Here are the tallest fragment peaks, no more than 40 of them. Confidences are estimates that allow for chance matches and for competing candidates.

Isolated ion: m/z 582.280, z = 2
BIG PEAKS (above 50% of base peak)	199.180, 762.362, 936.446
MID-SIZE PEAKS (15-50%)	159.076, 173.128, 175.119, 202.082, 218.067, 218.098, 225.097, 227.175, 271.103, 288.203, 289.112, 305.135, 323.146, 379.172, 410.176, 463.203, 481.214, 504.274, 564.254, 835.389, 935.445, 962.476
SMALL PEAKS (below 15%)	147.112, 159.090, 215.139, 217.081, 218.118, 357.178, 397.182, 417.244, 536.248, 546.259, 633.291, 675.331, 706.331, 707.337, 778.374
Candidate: SNSISEELER, near certain, 99%
Molecular formula: C46H78N14O21; Bonds covered: 6 of 9; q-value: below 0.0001; From protein: KAT8 regulatory NSL complex subunit 1 (KANSL1, Q7Z3B3); Location: 373-382; Protein's organism: Homo sapiens; Measured neutral mass: 1162.545 Da; Order not fixed by the main ion series: S1-N2, L8-E9
Fragment assignments:
175.119 y1
202.082 b2
271.103 b3-H2O
289.112 b3
417.244 y3
675.331 y5
762.362 y6
962.476 y8

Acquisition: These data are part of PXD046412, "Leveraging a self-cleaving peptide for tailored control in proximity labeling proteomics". The specimen is from Homo sapiens. Sample details: material: cells; extract: streptavidin pull-down of biotinylated proteins. Digestion of the proteins employed trypsin. For these measurements the instrument was Q Exactive HF. Processing: isotope clusters collapsed and converted to charge 1; other peaks left as measured.